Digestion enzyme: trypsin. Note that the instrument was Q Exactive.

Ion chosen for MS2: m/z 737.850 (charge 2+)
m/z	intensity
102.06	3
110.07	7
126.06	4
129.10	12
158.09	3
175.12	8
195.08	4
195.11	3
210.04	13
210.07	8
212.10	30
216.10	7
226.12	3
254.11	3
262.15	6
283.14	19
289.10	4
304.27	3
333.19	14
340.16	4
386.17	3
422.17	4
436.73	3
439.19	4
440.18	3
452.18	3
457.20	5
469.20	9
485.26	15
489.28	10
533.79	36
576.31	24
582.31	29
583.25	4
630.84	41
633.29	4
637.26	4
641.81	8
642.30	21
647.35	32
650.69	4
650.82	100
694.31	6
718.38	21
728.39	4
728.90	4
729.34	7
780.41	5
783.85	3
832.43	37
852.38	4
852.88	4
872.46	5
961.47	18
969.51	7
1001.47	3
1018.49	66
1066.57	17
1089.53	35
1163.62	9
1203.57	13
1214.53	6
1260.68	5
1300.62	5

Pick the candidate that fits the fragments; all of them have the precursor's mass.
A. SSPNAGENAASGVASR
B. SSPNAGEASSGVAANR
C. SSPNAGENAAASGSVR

Option A. b and y ions matched to peaks: 16 for A, 10 for B and 13 for C.

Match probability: 99%
Fragment annotation: y1 (175.12), y2 (262.15), y3 (333.19), y5 (489.28), y6 (576.31), y7 (647.35), y8 (718.38), y9 (832.43), y10 (961.47), y11 (1018.49), y12 (1089.53), y13 (1203.57), y14 (1300.62), y14(2+) (650.82), b4 (386.17), b5 (457.20), y1-NH3 (158.09), y11-NH3 (1001.47), y14-H2O(2+) (641.81), y14-NH3(2+) (642.30), b3-H2O (254.11), b5-H2O (439.19), b5-NH3 (440.18), parent-NH3(2+) (729.34), internal-PN (212.10), internal-PNA (283.14), internal-PNAG (340.16), internal-PNAGEN (583.25), immonium E (102.06)
Likely also present: SQPPPPPAAAQGTTR, 2+, precursor 738.38. Ions: b2 (216.10), y9 (872.46), y10 (969.51), y11 (1066.57), y12 (1163.62), y13 (1260.68)